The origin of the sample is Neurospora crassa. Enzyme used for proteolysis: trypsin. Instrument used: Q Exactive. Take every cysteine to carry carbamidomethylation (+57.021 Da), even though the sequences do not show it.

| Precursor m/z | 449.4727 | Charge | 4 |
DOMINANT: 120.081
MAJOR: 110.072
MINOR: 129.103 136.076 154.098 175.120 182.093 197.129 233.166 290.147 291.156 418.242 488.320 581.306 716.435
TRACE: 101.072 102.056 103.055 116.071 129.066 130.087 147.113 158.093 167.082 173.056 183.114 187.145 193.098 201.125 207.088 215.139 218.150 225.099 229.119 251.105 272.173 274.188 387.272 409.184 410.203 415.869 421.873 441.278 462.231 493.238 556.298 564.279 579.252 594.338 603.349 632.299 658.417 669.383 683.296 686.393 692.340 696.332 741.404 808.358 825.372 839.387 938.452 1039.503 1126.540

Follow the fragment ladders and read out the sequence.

The precursor at m/z 449.4727, charge 4+, has a neutral mass of 1793.862 Da.

y ions read from the C-terminal end; the starting point is water plus a proton (19.018):
y1 175.120: +156.102 = R
y2 290.147: +115.027 = D
y3 418.242: +128.095 = K
y4 581.306: +163.064 = Y
y5 696.332: +115.026 = D
y6 825.372: +129.040 = E
y7 938.452: +113.080 = L/I
y8 1039.503: +101.051 = T
y9 1126.540: +87.037 = S
Step from the last y ion to MH+: 668.33 = a gap, left open

The steps fix [668.33]STLEDYKDR, where a mass stands for residues that they leave open. Each L may be isoleucine.

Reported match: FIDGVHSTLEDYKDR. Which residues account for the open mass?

FIDGVH weighs 668.328, for the gap of 668.33.
Its calculated mass is 1793.858 Da, and the precursor gives 1793.862.

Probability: 0.99
Peak annotations:
ion	m/z
E immonium	102.06
H immonium	110.07
F immonium	120.08
Y immonium	136.08
y1-NH3	158.09
DG internal	173.06
y1	175.12
TL-CO internal	187.15
TL-H2O internal	197.13
ID-CO internal	201.13
HS-H2O internal	207.09
TL internal	215.14
HS internal	225.10
ID internal	229.12
a2	233.17
y2	290.15
y4²⁺	291.16
DGVH internal	409.18
y3	418.24
y10³⁺	421.87
y4-NH3	564.28
y4	581.31
y10²⁺	632.30
y5	696.33
y6-NH3	808.36
y6	825.37
y7	938.45
y8	1039.50
y9	1126.54